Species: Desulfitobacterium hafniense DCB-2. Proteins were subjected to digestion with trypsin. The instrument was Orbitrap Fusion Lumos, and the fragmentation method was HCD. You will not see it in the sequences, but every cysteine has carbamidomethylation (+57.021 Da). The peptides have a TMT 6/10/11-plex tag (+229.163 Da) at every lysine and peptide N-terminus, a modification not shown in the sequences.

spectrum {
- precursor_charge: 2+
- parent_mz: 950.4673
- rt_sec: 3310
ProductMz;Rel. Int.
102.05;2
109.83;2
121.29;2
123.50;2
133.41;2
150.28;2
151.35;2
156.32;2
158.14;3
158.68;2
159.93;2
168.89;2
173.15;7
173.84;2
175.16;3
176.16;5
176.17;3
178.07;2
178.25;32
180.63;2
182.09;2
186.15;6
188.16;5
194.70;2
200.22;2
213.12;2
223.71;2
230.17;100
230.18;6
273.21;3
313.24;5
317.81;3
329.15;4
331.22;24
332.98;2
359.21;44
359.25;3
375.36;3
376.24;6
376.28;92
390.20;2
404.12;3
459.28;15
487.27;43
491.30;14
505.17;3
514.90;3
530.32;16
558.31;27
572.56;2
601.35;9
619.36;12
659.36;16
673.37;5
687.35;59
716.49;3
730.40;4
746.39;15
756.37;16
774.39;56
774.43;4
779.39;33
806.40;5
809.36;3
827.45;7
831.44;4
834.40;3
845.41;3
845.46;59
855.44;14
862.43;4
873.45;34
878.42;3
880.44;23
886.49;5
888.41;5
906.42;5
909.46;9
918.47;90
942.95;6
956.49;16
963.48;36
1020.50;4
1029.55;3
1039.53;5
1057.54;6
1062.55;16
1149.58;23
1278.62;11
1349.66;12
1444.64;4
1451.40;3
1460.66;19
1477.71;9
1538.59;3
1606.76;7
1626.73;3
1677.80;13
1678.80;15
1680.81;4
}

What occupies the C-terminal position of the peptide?
K (lysine).

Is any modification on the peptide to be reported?
Affirmative: oxidation on M7.

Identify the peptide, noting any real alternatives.
EQAESVM[Oxidation]TCQDK
Estimated confidence: almost certain
Other candidates: -

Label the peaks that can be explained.
230.17 = tag ion | 329.15 = internal-QAE | 331.22 = a1 | 359.21 = b1 | 359.25 = y1-NH3 | 376.28 = y1 | 404.12 = internal-CQD | 459.28 = a2 | 487.27 = b2 | 491.30 = y2 | 505.17 = internal-TCQD | 530.32 = a3 | 558.31 = b3 | 601.35 = y3-H2O | 619.36 = y3 | 659.36 = a4 | 687.35 = b4 | 746.39 = a5 | 756.37 = b5-H2O | 774.39 = b5 | 779.39 = y4 | 845.46 = a6 | 855.44 = b6-H2O | 862.43 = y5-H2O | 873.45 = b6 | 880.44 = y5 | 918.47 = parent-CH4SO++ | 956.49 = b7-CH4SO | 963.48 = y6-CH4SO | 1020.50 = b7 | 1057.54 = b8-CH4SO | 1062.55 = y7-CH4SO | 1149.58 = y8-CH4SO | 1278.62 = y9-CH4SO | 1349.66 = y10-CH4SO | 1460.66 = b11-CH4SO | 1477.71 = y11-CH4SO

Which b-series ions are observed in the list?
b1, b2, b3, b4, b5, b6 and b7.

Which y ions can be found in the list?
y1, y2, y3, y4 and y5.